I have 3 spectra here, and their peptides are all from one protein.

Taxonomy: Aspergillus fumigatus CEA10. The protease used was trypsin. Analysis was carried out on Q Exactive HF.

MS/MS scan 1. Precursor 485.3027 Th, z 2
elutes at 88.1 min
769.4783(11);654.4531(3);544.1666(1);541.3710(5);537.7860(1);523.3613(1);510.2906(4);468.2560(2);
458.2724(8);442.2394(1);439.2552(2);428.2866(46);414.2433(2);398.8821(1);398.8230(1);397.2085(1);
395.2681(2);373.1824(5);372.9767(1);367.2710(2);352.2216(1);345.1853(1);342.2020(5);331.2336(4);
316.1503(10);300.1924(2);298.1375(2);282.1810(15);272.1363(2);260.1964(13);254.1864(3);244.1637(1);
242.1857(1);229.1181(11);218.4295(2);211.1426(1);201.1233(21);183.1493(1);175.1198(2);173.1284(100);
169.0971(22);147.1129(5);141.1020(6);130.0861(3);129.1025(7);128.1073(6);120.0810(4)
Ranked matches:
1. SLDLLPAIK: very high, 99%
Peak annotations: 173.1284 is a(2) | 428.2866 is y(4) | 169.0971 is internal PA | 201.1233 is b(2) | 282.1810 is internal LPA | 260.1964 is y(2) | 229.1181 is internal LD | 769.4783 is y(7) | 316.1503 is b(3) | 129.1025 is y(1)-H2O | 141.1020 is internal PA-CO | 147.1129 is y(1) | 342.2020 is internal LDL | 541.3710 is y(5) | 331.2336 is y(3) | 130.0861 is y(1)-NH3 | 654.4531 is y(6) | 395.2681 is internal LLPA | 439.2552 is internal DLLP | 298.1375 is b(3)-H2O | 211.1426 is internal LP | 242.1857 is y(2)-H2O | 183.1493 is internal LP-CO

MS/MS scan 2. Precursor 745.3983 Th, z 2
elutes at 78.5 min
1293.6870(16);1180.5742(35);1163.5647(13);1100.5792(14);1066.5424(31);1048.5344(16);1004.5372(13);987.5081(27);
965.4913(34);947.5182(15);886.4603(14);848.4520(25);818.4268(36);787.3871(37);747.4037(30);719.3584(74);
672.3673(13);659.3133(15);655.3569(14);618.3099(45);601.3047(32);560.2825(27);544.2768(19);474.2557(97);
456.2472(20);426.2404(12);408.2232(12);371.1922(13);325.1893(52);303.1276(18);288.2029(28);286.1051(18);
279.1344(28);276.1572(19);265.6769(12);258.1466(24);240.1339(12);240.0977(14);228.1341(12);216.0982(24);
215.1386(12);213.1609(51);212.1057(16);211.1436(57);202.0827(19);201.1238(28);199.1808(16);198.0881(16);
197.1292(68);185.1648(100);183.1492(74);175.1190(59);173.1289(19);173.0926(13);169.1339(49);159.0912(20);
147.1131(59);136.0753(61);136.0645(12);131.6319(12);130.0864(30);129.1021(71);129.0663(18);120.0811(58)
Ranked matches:
1. VPLNTFVTGSPTEK: very high, 99%
Peak annotations: 474.2557 is y(4) | 719.3584 is y(7) | 129.1021 is y(1)-H2O | 197.1292 is b(2) | 147.1131 is y(1) | 120.0811 is F immonium | 325.1893 is internal PLN | 169.1339 is a(2) | 618.3099 is y(6) | 818.4268 is y(8) | 1180.5742 is y(11) | 965.4913 is y(9) | 1066.5424 is y(10) | 130.0864 is y(1)-NH3 | 258.1466 is y(2)-H2O | 456.2472 is y(4)-H2O | 276.1572 is y(2) | 1293.6870 is y(12) | 1048.5344 is y(10)-H2O | 672.3673 is b(6) | 1163.5647 is y(11)-NH3

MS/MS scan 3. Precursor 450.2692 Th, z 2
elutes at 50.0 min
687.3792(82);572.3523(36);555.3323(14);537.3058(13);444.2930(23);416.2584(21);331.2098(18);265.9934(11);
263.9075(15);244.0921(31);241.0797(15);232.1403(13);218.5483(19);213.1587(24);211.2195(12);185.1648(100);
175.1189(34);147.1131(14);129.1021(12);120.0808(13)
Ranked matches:
1. LVDQIVGR: very high, 99%
Peak annotations: 185.1648 is a(2) | 687.3792 is y(6) | 572.3523 is y(5) | 175.1189 is y(1) | 244.0921 is internal DQ | 213.1587 is b(2) | 444.2930 is y(4) | 331.2098 is y(3) | 232.1403 is y(2)

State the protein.
EDC4-like protein pdc1 beta-propeller domain-containing protein (KXV57_001814, A0A9P8NCC5).